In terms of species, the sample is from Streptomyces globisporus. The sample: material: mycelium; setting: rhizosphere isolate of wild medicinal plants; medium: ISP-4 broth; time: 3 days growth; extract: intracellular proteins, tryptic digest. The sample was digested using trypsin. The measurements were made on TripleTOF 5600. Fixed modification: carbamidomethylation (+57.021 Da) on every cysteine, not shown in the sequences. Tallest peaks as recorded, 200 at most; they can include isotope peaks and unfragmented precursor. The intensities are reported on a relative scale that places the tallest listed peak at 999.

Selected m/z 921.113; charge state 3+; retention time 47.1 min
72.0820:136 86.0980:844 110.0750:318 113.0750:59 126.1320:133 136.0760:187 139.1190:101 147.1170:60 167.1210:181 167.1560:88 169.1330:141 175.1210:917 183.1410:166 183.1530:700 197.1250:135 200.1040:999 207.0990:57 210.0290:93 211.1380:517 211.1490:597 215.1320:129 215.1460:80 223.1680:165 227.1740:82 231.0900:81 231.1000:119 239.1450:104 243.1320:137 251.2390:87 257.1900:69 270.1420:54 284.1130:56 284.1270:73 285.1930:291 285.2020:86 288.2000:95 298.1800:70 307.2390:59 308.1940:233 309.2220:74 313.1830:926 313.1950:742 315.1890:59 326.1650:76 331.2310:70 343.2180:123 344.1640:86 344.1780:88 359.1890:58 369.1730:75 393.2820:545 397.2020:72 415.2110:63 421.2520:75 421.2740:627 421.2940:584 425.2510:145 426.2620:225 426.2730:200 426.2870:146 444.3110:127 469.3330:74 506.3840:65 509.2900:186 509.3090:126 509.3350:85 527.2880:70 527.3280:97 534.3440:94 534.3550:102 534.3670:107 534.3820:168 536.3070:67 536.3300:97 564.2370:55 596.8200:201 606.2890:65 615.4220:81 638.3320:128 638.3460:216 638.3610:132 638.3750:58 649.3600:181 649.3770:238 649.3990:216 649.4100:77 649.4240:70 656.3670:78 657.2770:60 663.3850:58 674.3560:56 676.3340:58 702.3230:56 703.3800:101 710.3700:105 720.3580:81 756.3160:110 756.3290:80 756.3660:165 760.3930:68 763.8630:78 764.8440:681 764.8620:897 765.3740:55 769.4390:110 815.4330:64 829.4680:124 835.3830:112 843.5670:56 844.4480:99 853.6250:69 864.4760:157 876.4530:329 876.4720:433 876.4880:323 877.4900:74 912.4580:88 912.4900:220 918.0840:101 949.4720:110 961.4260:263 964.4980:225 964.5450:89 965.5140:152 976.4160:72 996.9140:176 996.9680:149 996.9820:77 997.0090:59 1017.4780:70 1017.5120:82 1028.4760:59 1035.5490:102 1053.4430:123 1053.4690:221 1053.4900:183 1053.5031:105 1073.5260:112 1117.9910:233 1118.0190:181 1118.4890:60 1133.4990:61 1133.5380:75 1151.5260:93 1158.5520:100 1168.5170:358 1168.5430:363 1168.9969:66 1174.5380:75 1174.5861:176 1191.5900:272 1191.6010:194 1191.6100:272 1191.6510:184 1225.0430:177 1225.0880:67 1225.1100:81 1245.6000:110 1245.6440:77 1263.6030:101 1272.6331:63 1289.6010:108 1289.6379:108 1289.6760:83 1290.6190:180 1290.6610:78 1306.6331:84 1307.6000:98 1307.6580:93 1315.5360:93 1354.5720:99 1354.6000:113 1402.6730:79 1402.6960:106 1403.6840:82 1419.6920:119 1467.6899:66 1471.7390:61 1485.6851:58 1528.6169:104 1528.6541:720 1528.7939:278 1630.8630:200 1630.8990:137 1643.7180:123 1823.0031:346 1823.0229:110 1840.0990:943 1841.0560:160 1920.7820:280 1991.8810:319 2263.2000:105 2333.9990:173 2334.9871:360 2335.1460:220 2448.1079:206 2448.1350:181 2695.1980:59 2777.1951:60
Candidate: [+43.0058]-GVIITELAFMDPVTTHCGVCEGRR, toss-up, 40%
Observed mass: 2760.317 Da
Explained peaks: 175.1210 -> y(1), 764.8620 -> y(13)(2+), 1643.7180 -> y(14), 961.4260 -> y(16)(2+), 996.9680 -> y(17)(2+), 1053.4900 -> y(18)(2+), 1118.0190 -> y(19)(2+), 1168.5430 -> y(20)(2+), 1225.0880 -> y(21)(2+), 200.1040 -> b(2), 313.1830 -> b(3), 426.2730 -> b(4), 527.3280 -> b(5), 656.3670 -> b(6), 769.4390 -> b(7), 976.4160 -> y(8)-NH3, 1272.6331 -> y(22)-H2O(2+), 509.3090 -> b(5)-H2O, 638.3460 -> b(6)-H2O, 285.1930 -> a(3), 298.1800 -> internal PVT, 72.0820 -> imm. V, 86.0980 -> imm. L/I